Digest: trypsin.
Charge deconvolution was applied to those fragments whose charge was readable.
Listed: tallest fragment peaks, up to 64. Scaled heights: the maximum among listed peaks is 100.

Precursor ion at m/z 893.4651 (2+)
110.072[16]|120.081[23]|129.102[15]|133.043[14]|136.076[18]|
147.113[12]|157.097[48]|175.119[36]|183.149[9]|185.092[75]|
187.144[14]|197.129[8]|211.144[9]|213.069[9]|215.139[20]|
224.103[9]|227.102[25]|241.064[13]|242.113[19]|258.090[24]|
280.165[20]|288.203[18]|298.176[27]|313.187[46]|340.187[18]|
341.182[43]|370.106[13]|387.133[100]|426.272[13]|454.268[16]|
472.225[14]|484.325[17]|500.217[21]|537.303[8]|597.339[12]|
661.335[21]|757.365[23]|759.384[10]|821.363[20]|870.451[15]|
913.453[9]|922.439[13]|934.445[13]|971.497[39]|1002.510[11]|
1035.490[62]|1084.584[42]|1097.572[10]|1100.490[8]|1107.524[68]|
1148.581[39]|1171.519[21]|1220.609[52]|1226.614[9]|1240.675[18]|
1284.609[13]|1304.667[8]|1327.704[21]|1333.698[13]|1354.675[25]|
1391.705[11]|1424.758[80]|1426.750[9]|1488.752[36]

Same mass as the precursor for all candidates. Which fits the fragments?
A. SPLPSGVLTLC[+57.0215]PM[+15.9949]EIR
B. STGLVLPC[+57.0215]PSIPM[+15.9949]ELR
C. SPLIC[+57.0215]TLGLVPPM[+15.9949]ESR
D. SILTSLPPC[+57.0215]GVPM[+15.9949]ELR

A

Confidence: 99%
Identified fragments: 133.043 imm(C(cam)), 157.097 a2, 175.119 y1, 185.092 b2, 224.103 PSG-H2O internal, 242.113 PSG internal, 280.165 b3-H2O, 288.203 y2, 298.176 b3, 341.182 PSGV internal, 454.268 PSGVL internal, 472.225 TLC[+57.0215]P internal, 597.339 y5-CH4SO, 661.335 y5, 757.365 y6-CH4SO, 821.363 y6, 870.451 y7-CH4SO, 934.445 y7, 971.497 y8-CH4SO, 1035.490 y8, 1084.584 y9-CH4SO, 1148.581 y9, 1240.675 y11-CH4SO, 1304.667 y11, 1327.704 y12-CH4SO, 1391.705 y12, 1424.758 y13-CH4SO, 1488.752 y13